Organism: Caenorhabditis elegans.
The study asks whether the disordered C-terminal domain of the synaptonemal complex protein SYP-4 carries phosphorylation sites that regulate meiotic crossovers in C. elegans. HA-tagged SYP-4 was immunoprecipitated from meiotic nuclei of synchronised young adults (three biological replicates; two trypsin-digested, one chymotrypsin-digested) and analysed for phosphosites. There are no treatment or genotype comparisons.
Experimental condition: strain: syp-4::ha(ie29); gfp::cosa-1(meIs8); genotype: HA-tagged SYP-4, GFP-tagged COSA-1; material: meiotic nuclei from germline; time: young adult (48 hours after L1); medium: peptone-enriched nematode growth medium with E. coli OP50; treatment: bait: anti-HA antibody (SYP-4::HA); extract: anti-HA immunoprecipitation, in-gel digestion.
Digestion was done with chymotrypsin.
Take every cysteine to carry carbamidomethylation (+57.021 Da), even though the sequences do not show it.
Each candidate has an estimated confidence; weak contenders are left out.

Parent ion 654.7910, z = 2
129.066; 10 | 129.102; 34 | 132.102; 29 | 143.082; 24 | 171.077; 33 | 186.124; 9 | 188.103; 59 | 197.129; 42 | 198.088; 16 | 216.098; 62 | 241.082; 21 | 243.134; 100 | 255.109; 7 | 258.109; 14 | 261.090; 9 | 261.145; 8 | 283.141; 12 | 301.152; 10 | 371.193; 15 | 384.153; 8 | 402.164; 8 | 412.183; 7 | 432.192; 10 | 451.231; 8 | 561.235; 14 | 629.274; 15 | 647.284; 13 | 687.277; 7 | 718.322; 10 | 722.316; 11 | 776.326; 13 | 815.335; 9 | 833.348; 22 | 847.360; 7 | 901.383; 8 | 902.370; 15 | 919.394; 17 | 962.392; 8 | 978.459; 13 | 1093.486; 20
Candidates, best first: {"NTDGKMEGSQEL": "99%"}
PTMs: none; Molecular formula: C51H85N15O23S; Monoisotopic mass: 1307.5663 Da; Error: +0.8 ppm; Backbone bonds with an ion: 7 of 11; Protein's organism: Caenorhabditis elegans; Cleavage: one end was not made by the enzyme; Order not shown by the fragments: N1-T2, G4-M6, S9-Q10
What each peak is: y1 132.102; int(GK) 186.124; a2 188.103; b2-H2O 198.088; b2 216.098; y2-H2O 243.134; int(QE) 258.109; int(ME) 261.090; y2 261.145; int(DGK) 301.152; y3-H2O 371.193; int(EGSQ) 402.164; int(DGKM) 432.192; b6-H2O 629.274; b6 647.284; b7 776.326; b8-H2O 815.335; b8 833.348; b9-H2O 902.370; y9 978.459; y10 1093.486